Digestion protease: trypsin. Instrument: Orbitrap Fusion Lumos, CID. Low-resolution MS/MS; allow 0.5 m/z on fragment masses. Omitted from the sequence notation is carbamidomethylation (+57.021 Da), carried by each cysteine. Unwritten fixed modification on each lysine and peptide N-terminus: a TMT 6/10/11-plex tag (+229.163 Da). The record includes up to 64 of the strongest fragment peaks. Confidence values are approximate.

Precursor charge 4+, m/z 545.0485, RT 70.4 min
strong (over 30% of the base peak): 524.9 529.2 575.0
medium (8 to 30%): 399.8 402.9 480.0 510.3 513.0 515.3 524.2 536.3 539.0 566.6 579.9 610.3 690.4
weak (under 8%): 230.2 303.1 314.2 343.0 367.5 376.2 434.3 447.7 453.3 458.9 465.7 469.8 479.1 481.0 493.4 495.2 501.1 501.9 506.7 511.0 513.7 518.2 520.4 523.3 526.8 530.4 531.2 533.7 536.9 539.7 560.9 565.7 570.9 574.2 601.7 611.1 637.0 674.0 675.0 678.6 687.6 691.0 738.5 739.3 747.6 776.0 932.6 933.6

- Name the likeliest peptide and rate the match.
  1. IHM(+15.99)GNCAENTAKK: 99%

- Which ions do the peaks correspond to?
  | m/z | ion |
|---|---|
| 376.2 | y1 |
| 399.8 | b5(2+) |
| 402.9 | y3(2+) |
| 480.0 | b6(2+) |
| 510.3 | y5(2+) |
| 515.3 | b7(2+) |
| 575.0 | y6(2+) |
| 579.9 | b8(2+) |
| 610.3 | y7(2+) |
| 690.4 | y8(2+) |
| 747.6 | y9(2+) |
| 776.0 | y10(2+) |

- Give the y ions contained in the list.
  y1, y3, y5, y6, y7, y8, y9 and y10.

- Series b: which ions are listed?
  b5, b6, b7 and b8.